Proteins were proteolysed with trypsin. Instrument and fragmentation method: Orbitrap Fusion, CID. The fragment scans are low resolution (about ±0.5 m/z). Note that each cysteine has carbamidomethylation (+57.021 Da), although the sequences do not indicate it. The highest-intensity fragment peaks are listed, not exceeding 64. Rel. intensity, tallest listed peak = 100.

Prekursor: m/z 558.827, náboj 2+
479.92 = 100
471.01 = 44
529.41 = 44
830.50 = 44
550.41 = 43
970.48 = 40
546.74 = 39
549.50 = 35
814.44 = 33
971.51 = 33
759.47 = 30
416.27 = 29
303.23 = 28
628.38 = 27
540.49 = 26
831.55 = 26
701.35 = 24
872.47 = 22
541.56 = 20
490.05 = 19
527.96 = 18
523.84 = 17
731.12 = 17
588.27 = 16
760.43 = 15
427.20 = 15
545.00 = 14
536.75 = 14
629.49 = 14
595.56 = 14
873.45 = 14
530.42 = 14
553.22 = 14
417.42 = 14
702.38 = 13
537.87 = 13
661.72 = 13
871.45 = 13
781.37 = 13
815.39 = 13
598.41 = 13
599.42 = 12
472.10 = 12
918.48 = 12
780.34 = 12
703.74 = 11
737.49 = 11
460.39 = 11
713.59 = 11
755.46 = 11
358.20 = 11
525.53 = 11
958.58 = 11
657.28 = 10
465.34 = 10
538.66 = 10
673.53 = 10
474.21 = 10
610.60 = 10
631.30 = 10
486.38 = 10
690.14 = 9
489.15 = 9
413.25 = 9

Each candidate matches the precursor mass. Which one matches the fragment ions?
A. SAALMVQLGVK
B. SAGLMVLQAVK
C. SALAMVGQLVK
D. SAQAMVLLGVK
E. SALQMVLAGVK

SAQAMVLLGVK, candidate D. Count the b and y ions that match: 9 for A, 6 for B, 5 for C, 15 for D and 6 for E.

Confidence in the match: confident
Assigned peaks:
mz,ion
479.92,y9++
529.41,y5
830.50,y8
970.48,b10
549.50,precursor-H2O++
814.44,b8
759.47,y7
416.27,y4
303.23,y3
628.38,y6
831.55,y8 isotope
701.35,b7
588.27,b6
760.43,y7 isotope
629.49,y6 isotope
530.42,y5 isotope
702.38,b7 isotope
871.45,b9
815.39,b8 isotope
358.20,b4
958.58,y9
489.15,b5